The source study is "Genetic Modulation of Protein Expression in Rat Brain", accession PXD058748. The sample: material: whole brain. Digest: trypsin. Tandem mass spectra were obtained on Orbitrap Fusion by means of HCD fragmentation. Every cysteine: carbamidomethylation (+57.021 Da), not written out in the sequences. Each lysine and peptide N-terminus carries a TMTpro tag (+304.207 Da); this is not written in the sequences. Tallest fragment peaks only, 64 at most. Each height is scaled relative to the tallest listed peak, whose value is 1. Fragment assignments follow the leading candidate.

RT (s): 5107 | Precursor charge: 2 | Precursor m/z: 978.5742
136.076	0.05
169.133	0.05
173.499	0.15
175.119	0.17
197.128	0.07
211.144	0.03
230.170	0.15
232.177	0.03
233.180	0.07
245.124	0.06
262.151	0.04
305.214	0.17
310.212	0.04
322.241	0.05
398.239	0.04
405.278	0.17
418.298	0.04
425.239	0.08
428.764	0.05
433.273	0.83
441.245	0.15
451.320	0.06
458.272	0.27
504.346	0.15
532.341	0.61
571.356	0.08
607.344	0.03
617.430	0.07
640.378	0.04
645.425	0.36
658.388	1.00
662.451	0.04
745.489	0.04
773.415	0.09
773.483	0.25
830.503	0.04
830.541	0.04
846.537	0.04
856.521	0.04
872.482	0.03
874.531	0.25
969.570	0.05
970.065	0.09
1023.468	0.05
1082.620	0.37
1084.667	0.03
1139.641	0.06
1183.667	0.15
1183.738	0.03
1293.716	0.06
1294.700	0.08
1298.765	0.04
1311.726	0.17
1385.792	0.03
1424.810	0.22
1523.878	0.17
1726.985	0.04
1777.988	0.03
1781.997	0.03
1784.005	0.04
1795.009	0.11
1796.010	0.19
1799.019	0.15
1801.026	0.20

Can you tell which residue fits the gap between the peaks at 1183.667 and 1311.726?
The difference is 128.059, which corresponds to glutamine (Q), residue mass 128.059.

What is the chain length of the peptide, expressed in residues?
Residue count: 15.

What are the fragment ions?
internal PV-CO 169.133, y1 175.119, internal PV 197.128, internal PL 211.144, y2-NH3 245.124, y2 262.151, whole tag 305.214, internal PLV 310.212, a1 405.278, internal PLVD 425.239, b1 433.273, y4-NH3 441.245, y4 458.272, a2 504.346, b2 532.341, y5 571.356, a3 617.430, y6-H2O 640.378, b3 645.425, y6 658.388, a4 745.489, y7 773.415, b4 773.483, a5 846.537, b5-H2O 856.521, y8 872.482, b5 874.531, prec-H2O 2+ 969.570, prec-NH3 2+ 970.065, y10 1082.620, b7 1084.667, y11 1183.667, b8 1183.738, y12-H2O 1293.716, y12-NH3 1294.700, b9 1298.765, y12 1311.726, b10 1385.792, y13 1424.810, y14 1523.878

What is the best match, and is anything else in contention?
QVIQTPLVDSLPVSR
Est. probability: 0.99

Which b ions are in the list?
b1, b2, b3, b4, b5, b7, b8, b9 and b10.